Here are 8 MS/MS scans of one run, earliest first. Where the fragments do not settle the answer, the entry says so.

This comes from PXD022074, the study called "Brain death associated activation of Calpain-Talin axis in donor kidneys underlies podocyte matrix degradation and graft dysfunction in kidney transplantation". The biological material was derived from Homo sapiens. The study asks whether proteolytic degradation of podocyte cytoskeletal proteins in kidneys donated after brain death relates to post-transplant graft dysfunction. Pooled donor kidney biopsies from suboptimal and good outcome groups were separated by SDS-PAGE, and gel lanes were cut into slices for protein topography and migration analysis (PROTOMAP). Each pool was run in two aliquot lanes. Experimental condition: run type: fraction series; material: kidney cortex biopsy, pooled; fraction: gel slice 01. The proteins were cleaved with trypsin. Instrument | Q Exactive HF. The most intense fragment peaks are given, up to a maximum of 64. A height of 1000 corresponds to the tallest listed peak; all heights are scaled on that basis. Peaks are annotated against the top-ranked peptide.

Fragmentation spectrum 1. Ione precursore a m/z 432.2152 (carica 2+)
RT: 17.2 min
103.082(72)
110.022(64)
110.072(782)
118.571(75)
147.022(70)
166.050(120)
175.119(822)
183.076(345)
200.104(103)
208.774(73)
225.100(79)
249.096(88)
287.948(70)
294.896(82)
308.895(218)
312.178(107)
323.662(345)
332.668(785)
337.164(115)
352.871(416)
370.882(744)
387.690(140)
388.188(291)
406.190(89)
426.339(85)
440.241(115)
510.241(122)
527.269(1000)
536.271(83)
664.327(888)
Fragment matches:
y1: 175.119
y2: 312.178
y3: 440.241
y4: 527.269
y5: 664.327
y5^2: 332.668
b2: 200.104
b3: 337.164
y4-NH3: 510.241
y5-H2O^2: 323.662
y6-H2O^2: 387.690
y6-NH3^2: 388.188
b2-NH3: 183.076
b4-H2O: 406.190
int HS: 225.100
imm. H: 110.072
Top candidate: AQHSQHR
Certainty: 98%
Modified residues: none | Theoretical neutral mass: 862.4158 Da | Share of listed intensity explained: 73%

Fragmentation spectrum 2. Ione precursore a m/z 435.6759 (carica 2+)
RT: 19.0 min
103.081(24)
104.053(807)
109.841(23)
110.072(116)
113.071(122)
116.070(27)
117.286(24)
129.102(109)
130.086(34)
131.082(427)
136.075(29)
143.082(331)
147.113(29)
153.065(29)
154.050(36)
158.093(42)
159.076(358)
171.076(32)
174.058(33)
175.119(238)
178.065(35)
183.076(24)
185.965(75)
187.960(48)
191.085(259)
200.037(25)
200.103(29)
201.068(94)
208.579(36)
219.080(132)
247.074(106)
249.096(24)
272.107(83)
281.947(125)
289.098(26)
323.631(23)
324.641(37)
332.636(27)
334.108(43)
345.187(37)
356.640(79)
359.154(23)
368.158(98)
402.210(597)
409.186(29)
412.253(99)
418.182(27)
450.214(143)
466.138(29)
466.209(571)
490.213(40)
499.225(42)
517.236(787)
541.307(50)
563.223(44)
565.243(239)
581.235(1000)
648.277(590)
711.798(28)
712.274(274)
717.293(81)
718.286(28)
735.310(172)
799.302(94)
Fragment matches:
y1: 175.119
y3: 409.186
y4: 466.209
y5: 581.235
y6: 712.274
y6^2: 356.640
y7: 799.302
b2: 159.076
y1-NH3: 158.093
y3-CH4SO: 345.187
y4-CH4SO: 402.210
y5-CH4SO: 517.236
y5-H2O: 563.223
y6-CH4SO: 648.277
y6-CH4SO^2: 324.641
y7-CH4SO: 735.310
b3-H2O: 272.107
a2: 131.082
int SM-CO: 191.085
int SM-H2O: 201.068
int SM: 219.080
int MD: 247.074
int SMD: 334.108
imm. M: 104.053
Top candidate: ASMDGSM[Oxidation]R
Certainty: 99%
Modified residues: oxidation on M7 | Theoretical neutral mass: 869.3371 Da | Share of listed intensity explained: 74% | Taxon: Homo sapiens

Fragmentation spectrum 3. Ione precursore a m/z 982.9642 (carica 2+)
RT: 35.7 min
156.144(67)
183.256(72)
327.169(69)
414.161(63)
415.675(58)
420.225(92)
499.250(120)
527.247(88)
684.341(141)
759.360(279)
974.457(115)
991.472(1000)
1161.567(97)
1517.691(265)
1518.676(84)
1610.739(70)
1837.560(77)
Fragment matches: none
Top candidate: no reliable match

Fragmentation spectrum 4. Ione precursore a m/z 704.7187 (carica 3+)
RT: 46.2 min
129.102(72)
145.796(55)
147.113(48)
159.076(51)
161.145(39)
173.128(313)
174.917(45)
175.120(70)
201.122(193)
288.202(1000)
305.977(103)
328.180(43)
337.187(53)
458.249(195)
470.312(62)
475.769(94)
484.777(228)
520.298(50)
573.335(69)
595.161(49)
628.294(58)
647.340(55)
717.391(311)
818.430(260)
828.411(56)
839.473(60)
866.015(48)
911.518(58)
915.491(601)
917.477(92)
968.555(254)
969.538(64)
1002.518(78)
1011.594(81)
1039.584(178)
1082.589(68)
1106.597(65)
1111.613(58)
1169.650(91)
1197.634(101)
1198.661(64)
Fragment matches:
y1: 175.120
y2: 288.202
y5: 573.335
y7: 717.391
y8: 818.430
y9: 915.491
y9^2: 458.249
y10: 1002.518
b2: 201.122
b4: 470.312
b9: 911.518
b10: 968.555
b10^2: 484.777
b11: 1039.584
b11^2: 520.298
b10-H2O^2: 475.769
a2: 173.128
a11: 1011.594
int AS: 159.076
Top candidate: TVIRLPSGSGAASPTGSAVDIR
Certainty: 99%
Modified residues: none | Theoretical neutral mass: 2111.1335 Da | Share of listed intensity explained: 75% | Taxon: Homo sapiens

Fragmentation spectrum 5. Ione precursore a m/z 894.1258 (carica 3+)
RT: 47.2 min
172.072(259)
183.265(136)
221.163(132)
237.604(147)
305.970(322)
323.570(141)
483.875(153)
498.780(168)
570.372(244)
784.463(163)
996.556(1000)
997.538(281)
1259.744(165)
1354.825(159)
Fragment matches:
y5: 570.372
y7: 784.463
y9: 996.556
y9^2: 498.780
b2: 172.072
Top candidate: GNVDISAPKIEGEM[Oxidation]QVPDVDIRGPK
Certainty: 60%

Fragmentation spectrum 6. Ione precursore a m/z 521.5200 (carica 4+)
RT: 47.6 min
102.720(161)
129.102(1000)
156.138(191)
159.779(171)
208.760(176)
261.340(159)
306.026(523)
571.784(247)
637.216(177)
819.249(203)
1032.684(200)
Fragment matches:
b2^2: 129.102
Top candidate: KKEEHPILFLYYEDMK
Certainty: 60%

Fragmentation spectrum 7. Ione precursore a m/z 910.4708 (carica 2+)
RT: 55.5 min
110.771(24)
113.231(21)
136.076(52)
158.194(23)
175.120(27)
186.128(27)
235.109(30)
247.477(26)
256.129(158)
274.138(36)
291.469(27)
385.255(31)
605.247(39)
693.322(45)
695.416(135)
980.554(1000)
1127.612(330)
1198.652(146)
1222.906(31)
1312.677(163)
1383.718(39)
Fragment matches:
y1: 175.120
y3: 385.255
y6: 695.416
y9: 980.554
y10: 1127.612
y11: 1198.652
y12: 1312.677
y13: 1383.718
b3: 274.138
b7: 693.322
b3-H2O: 256.129
b6-NH3: 605.247
imm. Y: 136.076
Top candidate: SSVYANAFPSTPVNPLR
Certainty: 99%
Modified residues: none | Theoretical neutral mass: 1818.9264 Da | Share of listed intensity explained: 91% | Taxon: Homo sapiens

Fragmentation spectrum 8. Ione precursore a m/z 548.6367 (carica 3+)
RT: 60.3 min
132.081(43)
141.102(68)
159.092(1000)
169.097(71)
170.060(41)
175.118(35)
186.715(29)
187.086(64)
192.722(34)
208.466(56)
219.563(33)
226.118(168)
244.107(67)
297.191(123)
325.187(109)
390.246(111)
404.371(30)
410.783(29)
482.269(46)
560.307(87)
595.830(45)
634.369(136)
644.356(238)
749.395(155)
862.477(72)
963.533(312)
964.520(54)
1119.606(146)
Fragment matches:
y1: 175.118
y3: 390.246
y5: 634.369
y6: 749.395
y7: 862.477
y8: 963.533
y8^2: 482.269
y10: 1119.606
y10^2: 560.307
y11^2: 595.830
y12^2: 644.356
int PA-CO: 141.102
int PA: 169.097
int PAG: 226.118
int GW: 244.107
int PAGV: 325.187
imm. W: 159.092
Top candidate: LGWPAGVTLDMISKR
Certainty: 99%
Modified residues: none | Theoretical neutral mass: 1642.8865 Da | Share of listed intensity explained: 84% | Taxon: Homo sapiens